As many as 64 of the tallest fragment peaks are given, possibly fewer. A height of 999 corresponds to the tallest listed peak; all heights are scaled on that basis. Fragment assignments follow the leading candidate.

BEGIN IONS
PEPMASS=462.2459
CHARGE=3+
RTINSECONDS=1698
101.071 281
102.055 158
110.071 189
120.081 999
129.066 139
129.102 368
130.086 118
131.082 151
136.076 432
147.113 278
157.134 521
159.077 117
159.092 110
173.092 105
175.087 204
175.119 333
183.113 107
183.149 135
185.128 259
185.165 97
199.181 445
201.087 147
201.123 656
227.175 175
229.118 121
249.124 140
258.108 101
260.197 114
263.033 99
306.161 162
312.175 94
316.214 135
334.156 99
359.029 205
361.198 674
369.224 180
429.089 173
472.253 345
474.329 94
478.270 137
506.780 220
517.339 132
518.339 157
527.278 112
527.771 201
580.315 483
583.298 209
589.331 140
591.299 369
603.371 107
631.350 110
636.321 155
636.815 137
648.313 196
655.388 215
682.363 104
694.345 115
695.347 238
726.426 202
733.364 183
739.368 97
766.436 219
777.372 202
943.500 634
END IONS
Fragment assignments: 361.198: y(2), 943.500: y(7), 157.134: a(2), 472.253: y(7) 2+, 175.119: y(1), 101.071: imm Q, 185.128: b(2), 527.771: y(8)-NH3 2+, 733.364: y(5), 102.055: imm E, 636.321: y(10) 2+, 527.278: y(8)-H2O 2+, 159.092: imm W
Call: LAEQPIEKDWR, high
Formula: C62H97N17O19
Calculated mass: 1383.7147 Da
Precursor error: +0.9 ppm
Bonds covered: 6 of 10
Observed mass: 1383.716 Da

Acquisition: Protease for the digest: trypsin. The instrument in this experiment was Orbitrap Exploris 480; ions were fragmented by HCD.